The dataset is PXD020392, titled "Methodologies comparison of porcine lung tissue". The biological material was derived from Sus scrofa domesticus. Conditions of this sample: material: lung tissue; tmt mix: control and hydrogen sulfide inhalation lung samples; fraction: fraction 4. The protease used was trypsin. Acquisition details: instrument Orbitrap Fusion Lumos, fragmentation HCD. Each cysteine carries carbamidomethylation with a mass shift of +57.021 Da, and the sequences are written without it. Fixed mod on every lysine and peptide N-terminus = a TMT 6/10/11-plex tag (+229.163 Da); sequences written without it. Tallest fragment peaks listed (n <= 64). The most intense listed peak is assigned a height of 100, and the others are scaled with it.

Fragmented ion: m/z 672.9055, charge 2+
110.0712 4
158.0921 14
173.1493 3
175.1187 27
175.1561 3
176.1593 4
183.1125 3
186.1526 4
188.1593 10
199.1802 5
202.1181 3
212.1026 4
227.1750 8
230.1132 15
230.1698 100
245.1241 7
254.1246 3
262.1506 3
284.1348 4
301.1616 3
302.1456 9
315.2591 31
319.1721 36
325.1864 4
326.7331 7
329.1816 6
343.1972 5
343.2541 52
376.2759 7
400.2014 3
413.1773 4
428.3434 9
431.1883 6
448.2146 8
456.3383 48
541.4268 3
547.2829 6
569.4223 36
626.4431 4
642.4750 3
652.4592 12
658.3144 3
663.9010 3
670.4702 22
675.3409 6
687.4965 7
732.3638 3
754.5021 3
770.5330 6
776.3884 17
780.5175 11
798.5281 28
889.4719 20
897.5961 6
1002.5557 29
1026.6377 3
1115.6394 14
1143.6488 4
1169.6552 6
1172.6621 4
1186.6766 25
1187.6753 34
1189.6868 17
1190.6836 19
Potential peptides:
* LLLTQVEGSR, 0.99
Modifications: only the fixed ones; Precursor mass error: -0.8 ppm; Neutral mass: 1343.796 Da; Order not fixed by the main ion series: none
Identified fragments:
110.0712 4 unassigned
158.0921 14 y1-NH3
173.1493 3 unassigned
175.1187 27 y1
175.1561 3 unassigned
176.1593 4 unassigned
183.1125 3 unassigned
186.1526 4 unassigned
188.1593 10 unassigned
199.1802 5 internal LL-CO
202.1181 3 internal TQ-CO
212.1026 4 internal TQ-H2O
227.1750 8 internal LL
230.1132 15 internal TQ
230.1698 100 tag ion
245.1241 7 y2-NH3
254.1246 3 unassigned
262.1506 3 y2
284.1348 4 unassigned
301.1616 3 y3-H2O
302.1456 9 y3-NH3
315.2591 31 a1
319.1721 36 y3
325.1864 4 internal LTQ-H2O
326.7331 7 unassigned
329.1816 6 internal TQV
343.1972 5 internal LTQ
343.2541 52 b1
376.2759 7 unassigned
400.2014 3 unassigned
413.1773 4 unassigned
428.3434 9 a2
431.1883 6 y4-NH3
448.2146 8 y4
456.3383 48 b2
541.4268 3 a3
547.2829 6 y5
569.4223 36 b3
626.4431 4 unassigned
642.4750 3 a4
652.4592 12 b4-H2O
658.3144 3 y6-NH3
663.9010 3 prec-H2O 2+
670.4702 22 b4
675.3409 6 y6
687.4965 7 unassigned
732.3638 3 unassigned
754.5021 3 unassigned
770.5330 6 a5
776.3884 17 y7
780.5175 11 b5-H2O
798.5281 28 b5
889.4719 20 y8
897.5961 6 b6
1002.5557 29 y9
1026.6377 3 b7
1115.6394 14 unassigned
1143.6488 4 unassigned
1169.6552 6 unassigned
1172.6621 4 unassigned
1186.6766 25 unassigned
1187.6753 34 unassigned
1189.6868 17 unassigned
1190.6836 19 unassigned